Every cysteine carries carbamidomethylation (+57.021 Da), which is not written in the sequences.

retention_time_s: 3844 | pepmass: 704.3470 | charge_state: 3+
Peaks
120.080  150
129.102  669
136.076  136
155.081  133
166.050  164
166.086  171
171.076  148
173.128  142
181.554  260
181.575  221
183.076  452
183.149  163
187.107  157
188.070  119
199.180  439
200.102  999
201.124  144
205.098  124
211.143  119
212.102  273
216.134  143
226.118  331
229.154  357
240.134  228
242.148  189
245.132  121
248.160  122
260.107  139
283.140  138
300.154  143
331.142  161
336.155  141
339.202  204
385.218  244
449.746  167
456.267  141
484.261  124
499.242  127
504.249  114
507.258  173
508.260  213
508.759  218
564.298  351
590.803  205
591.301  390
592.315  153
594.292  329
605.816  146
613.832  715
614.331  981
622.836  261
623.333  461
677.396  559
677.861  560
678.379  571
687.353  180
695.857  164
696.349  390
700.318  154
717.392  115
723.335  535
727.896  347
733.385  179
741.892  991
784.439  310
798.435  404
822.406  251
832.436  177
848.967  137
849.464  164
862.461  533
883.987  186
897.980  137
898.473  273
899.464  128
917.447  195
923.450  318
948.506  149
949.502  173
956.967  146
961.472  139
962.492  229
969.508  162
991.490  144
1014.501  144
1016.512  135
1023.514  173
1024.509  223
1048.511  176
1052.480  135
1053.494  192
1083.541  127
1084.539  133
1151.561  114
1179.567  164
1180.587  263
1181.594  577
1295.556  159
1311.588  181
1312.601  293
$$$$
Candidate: AQMLEKVCVETVESGAMTK (secure, 99%)
Elemental formula: C87H151N23O31S3
Share of listed intensity explained: 18%
Bonds covered: 11 of 18
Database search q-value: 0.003
Source protein: Isocitrate dehydrogenase [NADP], mitochondrial (IDH2, P48735)
Residues: 395-413
Organism: Homo sapiens
Neutral mass: 2110.019 Da
Termini: one end was not made by the enzyme
Peak assignments:
129.102 y1-H2O
183.076 b2-NH3
200.102 b2
245.132 y5-H2O(2+)
248.160 y2
331.142 b3
507.258 y5
594.292 y6
723.335 y7
822.406 y8
923.450 y9
1052.480 y10
1151.561 y11
1311.588 y12

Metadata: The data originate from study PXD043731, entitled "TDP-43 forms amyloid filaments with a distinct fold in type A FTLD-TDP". organism=Homo sapiens. Protease: chymotrypsin. The mass spectrometer used was Orbitrap Eclipse, with HCD as the fragmentation method.